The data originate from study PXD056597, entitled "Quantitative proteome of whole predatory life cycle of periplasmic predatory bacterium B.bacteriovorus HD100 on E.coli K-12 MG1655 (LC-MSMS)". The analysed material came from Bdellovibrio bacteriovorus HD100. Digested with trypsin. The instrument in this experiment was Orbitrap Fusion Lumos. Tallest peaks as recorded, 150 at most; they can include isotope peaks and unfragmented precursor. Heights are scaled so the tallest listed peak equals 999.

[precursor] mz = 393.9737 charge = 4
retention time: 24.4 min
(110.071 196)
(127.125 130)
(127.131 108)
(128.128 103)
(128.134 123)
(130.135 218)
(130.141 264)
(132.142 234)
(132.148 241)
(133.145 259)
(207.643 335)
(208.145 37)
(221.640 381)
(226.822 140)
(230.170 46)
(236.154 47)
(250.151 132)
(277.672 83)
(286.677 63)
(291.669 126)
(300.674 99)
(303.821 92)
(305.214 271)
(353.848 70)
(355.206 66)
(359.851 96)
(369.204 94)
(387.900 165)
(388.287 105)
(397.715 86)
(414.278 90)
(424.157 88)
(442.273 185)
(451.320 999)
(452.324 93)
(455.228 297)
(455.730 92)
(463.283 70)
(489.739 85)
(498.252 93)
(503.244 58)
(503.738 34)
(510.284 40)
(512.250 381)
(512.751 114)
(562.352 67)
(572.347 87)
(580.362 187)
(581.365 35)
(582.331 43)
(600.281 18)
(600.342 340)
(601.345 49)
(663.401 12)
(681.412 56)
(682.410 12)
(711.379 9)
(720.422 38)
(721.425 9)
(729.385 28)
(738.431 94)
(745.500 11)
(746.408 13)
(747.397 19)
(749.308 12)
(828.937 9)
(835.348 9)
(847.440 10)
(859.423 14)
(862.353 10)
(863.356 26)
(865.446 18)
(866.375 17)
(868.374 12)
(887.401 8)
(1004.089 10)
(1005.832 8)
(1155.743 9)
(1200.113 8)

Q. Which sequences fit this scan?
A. (tmtpro)-GTHHGDNVK(tmtpro)
Match confidence: very strong, 99%

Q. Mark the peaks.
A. y1 (451.320), b7^2 (512.250), b3 (600.342), b6^2 (455.228), cleaved tag (305.214), reporter ion (130.141), reporter ion (133.145), reporter ion (132.148), reporter ion (132.142), reporter ion (130.135), H immonium (110.071), reporter ion (127.125), b3-H2O^2 (291.669), reporter ion (128.134), b7^2 iso1 (512.751), reporter ion (127.131), reporter ion (128.128), b3^2 (300.674), b4^2 (369.204), y1 iso1 (452.324), b6^3 (303.821), b6^2 iso1 (455.730), int(HGDN) (424.157), a3 (572.347), b5^2 (397.715), b2 (463.283), b7-H2O^2 (503.244), b3 iso1 (601.345), b3-H2O (582.331), b7-NH3^2 (503.738)

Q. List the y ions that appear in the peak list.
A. y1.

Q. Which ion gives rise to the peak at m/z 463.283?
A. m/z: 463.283 | Ion: b2 | Description: the first 2 residues (GT), charge 1+